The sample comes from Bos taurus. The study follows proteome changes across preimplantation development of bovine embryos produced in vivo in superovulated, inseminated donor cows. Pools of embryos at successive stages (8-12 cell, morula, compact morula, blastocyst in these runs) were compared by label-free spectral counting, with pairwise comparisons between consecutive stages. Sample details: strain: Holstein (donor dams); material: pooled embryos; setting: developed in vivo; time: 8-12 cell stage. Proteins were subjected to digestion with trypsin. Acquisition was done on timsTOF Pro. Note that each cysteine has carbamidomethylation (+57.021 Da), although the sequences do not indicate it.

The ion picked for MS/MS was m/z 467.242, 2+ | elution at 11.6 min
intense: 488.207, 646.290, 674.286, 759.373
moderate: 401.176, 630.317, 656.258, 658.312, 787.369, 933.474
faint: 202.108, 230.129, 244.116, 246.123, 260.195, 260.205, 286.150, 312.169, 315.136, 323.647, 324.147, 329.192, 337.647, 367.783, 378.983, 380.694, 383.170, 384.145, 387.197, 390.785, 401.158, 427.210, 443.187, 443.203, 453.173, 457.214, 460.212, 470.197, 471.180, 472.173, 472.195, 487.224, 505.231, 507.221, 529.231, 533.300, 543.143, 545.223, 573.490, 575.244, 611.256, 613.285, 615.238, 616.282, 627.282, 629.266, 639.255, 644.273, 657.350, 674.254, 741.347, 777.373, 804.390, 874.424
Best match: REDSWLK - almost certain
PTMs: none
Chemical formula: C41H64N12O13
Bonds covered: 6 of 6
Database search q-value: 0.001
Protein match: Glioblastoma amplified sequence (NIPSNAP2, Q3SWX4)
Taxon: Bos taurus
Interpreted peaks:
260.195 y2
286.150 b2
337.647 b5²⁺
384.145 b3-NH3
401.176 b3
460.212 a4
470.197 b4-H2O
471.180 b4-NH3
488.207 b4
533.300 y4
630.317 y5-H2O
646.290 a5
674.286 b5
759.373 a6
777.373 y6
787.369 b6
933.474 prec